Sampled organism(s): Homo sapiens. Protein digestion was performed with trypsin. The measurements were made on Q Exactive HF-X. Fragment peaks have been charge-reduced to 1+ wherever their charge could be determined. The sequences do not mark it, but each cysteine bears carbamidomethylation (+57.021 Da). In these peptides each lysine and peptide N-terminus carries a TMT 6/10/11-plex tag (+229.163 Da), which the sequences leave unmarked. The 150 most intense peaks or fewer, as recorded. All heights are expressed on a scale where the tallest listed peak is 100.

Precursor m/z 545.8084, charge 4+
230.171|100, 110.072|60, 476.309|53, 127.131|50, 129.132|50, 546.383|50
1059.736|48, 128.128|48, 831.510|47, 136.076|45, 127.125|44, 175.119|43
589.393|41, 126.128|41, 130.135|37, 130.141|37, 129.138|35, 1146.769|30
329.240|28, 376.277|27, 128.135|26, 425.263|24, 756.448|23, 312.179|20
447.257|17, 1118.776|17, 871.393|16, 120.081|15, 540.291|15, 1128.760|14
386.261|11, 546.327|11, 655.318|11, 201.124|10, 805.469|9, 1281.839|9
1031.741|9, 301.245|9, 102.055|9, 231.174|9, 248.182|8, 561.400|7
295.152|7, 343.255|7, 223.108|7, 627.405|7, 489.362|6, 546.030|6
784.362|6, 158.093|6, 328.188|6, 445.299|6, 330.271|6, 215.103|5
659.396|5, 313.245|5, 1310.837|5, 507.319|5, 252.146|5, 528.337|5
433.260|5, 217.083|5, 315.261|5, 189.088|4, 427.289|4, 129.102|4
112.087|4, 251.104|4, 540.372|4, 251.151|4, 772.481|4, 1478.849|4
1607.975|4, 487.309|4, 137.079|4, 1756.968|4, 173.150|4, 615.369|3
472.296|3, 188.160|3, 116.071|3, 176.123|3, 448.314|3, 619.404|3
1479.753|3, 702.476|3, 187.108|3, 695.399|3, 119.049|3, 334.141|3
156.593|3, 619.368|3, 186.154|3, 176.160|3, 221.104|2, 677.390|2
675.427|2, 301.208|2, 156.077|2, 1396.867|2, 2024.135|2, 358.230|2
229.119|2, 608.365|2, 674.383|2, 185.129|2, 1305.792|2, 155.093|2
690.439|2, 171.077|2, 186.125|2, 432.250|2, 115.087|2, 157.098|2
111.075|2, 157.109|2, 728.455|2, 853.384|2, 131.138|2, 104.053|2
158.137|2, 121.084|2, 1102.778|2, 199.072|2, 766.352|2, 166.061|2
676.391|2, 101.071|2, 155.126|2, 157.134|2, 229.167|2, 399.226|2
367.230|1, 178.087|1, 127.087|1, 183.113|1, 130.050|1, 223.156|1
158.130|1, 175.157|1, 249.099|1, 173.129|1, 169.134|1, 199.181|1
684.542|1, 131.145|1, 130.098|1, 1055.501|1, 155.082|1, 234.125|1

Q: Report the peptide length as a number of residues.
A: It contains 14 residues.

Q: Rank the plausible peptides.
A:
#1 VFIIKSYSEDDIHR (confidence 99%)

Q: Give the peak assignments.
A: 230.171 [cleaved tag]; 110.072 [imm. H]; 476.309 [b2]; 127.131 [tag reporter]; 129.132 [tag reporter]; 1059.736 [b5]; 128.128 [tag reporter]; 136.076 [imm. Y]; 127.125 [tag reporter]; 175.119 [y1]; 589.393 [b3]; 126.128 [tag reporter]; 130.135 [tag reporter]; 130.141 [tag reporter]; 129.138 [tag reporter]; 1146.769 [b6]; 329.240 [b1]; 128.135 [tag reporter]; 425.263 [y3]; 312.179 [y2]; 1118.776 [a6]; 871.393 [y7]; 120.081 [imm. F]; 540.291 [y4]; 1128.760 [b6-H2O]; 655.318 [y5]; 201.124 [int. DI-CO]; 1031.741 [a5]; 301.245 [a1]; 102.055 [imm. E]; 231.174 [cleaved tag M+1]; 561.400 [a3]; 295.152 [y2-NH3]; 223.108 [int. SY-CO]; 784.362 [y6]; 158.093 [y1-NH3]; 445.299 [int. KS]; 217.083 [int. SE]; 189.088 [int. SE-CO]; 427.289 [int. KS-H2O]; 112.087 [imm. R-NH3]; 251.104 [int. SY]; 251.151 [int. IH]; 137.079 [imm. Y M+1]; 176.123 [y1 M+1]; 448.314 [a2]; 702.476 [b4]; 695.399 [int. KSYS]; 156.593 [y2++]; 1396.867 [b8]; 229.119 [int. DI]; 608.365 [int. KSY]; 111.075 [imm. H M+1]; 157.109 [y1-H2O]; 853.384 [y7-H2O]; 131.138 [tag reporter]; 121.084 [imm. F M+1]; 199.072 [int. SE-H2O]; 766.352 [y6-H2O]; 223.156 [int. IH-CO]; 131.145 [tag reporter]